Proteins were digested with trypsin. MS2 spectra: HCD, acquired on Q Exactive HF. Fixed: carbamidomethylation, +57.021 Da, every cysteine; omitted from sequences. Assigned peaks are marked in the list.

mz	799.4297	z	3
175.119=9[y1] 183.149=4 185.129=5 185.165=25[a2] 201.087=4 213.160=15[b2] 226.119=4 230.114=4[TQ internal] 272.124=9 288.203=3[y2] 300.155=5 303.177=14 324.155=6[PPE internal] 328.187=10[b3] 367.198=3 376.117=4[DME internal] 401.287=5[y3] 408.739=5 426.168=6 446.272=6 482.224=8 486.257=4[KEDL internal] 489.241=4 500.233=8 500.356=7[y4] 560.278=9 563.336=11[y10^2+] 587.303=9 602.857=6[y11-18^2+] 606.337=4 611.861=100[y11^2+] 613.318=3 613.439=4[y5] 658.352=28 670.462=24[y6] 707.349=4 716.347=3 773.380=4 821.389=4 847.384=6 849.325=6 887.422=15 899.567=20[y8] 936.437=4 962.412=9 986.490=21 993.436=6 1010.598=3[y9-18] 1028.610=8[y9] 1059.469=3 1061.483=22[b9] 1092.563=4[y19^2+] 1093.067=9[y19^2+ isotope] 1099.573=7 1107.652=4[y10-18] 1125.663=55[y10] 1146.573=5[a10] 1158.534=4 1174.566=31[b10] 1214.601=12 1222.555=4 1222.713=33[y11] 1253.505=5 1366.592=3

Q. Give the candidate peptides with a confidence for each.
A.
  IVDMETKEDLPPETQGLVLIR (confidence 99%)

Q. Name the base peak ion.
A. That's y11^2+ at m/z 611.861, in other words the last 11 residues (PPETQGLVLIR), charge 2+.

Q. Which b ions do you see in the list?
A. b2, b3, b9 and b10.

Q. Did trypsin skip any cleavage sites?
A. The sequence shows 1: after K7.